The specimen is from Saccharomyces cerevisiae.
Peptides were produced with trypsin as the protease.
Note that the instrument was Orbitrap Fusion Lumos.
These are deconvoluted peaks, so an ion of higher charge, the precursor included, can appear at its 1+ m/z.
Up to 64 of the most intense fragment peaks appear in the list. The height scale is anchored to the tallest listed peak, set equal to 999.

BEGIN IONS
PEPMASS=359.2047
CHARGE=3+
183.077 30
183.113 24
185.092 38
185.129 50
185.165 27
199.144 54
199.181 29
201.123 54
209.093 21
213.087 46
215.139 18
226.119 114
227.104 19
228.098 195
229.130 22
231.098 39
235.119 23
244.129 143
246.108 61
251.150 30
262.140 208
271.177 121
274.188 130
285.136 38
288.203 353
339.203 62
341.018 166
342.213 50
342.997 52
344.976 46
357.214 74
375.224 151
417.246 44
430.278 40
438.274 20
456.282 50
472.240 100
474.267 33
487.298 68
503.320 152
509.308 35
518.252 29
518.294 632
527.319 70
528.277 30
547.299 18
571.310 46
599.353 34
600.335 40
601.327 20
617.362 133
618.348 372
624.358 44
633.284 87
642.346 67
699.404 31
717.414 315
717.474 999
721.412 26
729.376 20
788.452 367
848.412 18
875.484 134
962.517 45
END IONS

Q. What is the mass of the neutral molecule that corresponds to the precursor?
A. 1074.592 Da, the result of (m/z minus 1.00728) times 3.

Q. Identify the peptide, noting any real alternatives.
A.
- ISSAVDKLDK | 0.99

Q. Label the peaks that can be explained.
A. 262.140 [y2]; 375.224 [y3]; 503.320 [y4]; 618.348 [y5]; 717.414 [y6]; 788.452 [y7]; 875.484 [y8]; 962.517 [y9]; 201.123 [b2]; 244.129 [y2-H2O]; 357.214 [y3-H2O]; 600.335 [y5-H2O]; 699.404 [y6-H2O]; 183.113 [b2-H2O]; 228.098 [internal-SSA-H2O]; 246.108 [internal-SSA]; 456.282 [internal-VDKL]; 472.240 [internal-DKLD]

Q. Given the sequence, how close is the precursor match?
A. The error is +0.2 ppm, given a calculated m/z of 359.2046.

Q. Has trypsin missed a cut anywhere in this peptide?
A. The missed-cleavage count is 1, with no cut after K7.